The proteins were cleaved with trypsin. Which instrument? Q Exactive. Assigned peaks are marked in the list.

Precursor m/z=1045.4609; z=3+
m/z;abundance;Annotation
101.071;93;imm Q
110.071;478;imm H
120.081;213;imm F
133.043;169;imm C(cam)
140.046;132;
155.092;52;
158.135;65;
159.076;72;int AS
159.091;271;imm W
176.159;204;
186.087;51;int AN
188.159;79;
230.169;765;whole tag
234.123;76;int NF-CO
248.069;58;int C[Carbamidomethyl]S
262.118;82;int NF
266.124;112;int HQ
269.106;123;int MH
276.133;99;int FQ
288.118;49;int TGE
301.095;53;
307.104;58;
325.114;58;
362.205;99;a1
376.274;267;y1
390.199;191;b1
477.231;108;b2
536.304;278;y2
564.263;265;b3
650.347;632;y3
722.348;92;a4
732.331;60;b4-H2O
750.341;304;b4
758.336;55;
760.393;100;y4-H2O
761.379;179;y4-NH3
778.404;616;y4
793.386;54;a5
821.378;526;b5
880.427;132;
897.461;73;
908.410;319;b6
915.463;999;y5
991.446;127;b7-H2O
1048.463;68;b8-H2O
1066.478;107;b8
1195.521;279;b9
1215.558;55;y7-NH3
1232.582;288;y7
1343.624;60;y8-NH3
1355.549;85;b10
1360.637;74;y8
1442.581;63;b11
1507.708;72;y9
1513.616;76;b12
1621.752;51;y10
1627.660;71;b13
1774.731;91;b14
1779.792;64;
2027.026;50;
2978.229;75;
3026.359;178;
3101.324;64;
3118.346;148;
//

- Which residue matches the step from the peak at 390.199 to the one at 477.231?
  Difference 87.032, in line with serine (S) (residue mass 87.032).

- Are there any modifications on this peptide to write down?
  Yes. Modification list: a TMT 6/10/11-plex tag on the N-terminus, carbamidomethylation on C1, carbamidomethylation on C10, carbamidomethylation on C21 and a TMT 6/10/11-plex tag on K22.

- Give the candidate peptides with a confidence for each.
  [TMT6plex]-C[Carbamidomethyl]SSWASTGEC[Carbamidomethyl]SANFQWMHQNC[Carbamidomethyl]K[TMT6plex], probability 99%

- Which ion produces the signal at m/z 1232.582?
  m/z: 1232.582 | Ion: y7 | Description: the last 7 residues (WMHQNCK), charge 1+

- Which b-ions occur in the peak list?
  b1, b2, b3, b4, b5, b6, b8, b9, b10, b11, b12, b13 and b14.

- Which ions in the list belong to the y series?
  y1, y2, y3, y4, y5, y7, y8, y9 and y10.